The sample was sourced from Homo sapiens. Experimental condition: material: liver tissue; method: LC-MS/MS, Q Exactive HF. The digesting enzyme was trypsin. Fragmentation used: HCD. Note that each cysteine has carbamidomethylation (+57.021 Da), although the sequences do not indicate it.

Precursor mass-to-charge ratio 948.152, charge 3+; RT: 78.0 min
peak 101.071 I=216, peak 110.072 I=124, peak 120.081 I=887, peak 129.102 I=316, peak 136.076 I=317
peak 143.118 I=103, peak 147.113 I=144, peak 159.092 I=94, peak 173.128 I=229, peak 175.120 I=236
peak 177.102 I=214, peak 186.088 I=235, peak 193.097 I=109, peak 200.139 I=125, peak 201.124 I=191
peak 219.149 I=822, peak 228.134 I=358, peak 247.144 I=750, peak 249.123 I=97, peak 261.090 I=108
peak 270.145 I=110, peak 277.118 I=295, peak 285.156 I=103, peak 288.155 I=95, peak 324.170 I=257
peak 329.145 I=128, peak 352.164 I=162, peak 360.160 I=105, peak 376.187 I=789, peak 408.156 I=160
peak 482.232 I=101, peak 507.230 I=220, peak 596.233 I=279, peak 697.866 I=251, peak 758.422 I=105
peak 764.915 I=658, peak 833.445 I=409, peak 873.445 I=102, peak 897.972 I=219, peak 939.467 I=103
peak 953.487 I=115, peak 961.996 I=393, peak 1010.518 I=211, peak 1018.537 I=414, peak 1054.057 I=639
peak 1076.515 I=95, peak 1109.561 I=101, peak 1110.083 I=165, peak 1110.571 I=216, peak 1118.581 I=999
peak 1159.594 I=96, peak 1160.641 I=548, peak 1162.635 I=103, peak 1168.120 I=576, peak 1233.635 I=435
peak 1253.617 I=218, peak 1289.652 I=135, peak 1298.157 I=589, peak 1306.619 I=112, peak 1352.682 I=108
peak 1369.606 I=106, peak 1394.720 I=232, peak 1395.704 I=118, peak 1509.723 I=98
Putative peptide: VFEMVEALQEHPRDPNQILIGYSR at M+1
Estimated confidence: 90%
Mods: none
Chemical formula: C126H197N35O38S
Calculated mass: 2840.4279 Da
Backbone bonds with an ion: 13 of 23
Species: Homo sapiens
Observed mass: 2841.434 Da (M+1 peak)
Order taken from the database: V1-F2, P12-D14, P15-I20, G21-S23
Fragment annotation: imm Q 101.071 | imm H 110.072 | imm F 120.081 | imm Y 136.076 | y1 175.120 | a2 219.149 | b2 247.144 | FE-CO internal 249.123 | EM internal 261.090 | FE internal 277.118 | EMV internal 360.160 | b3 376.187 | FEM internal 408.156 | y4 482.232 | b4 507.230 | y13^2 764.915 | y14^2 833.445 | y15^2 897.972 | y16-NH3^2 953.487 | y16^2 961.996 | y17^2 1018.537 | y18^2 1054.057 | y19-H2O^2 1109.561 | y19^2 1118.581 | y20-NH3^2 1159.594 | y10 1160.641 | y20^2 1168.120 | y21^2 1233.635 | y22-NH3^2 1289.652 | y22^2 1298.157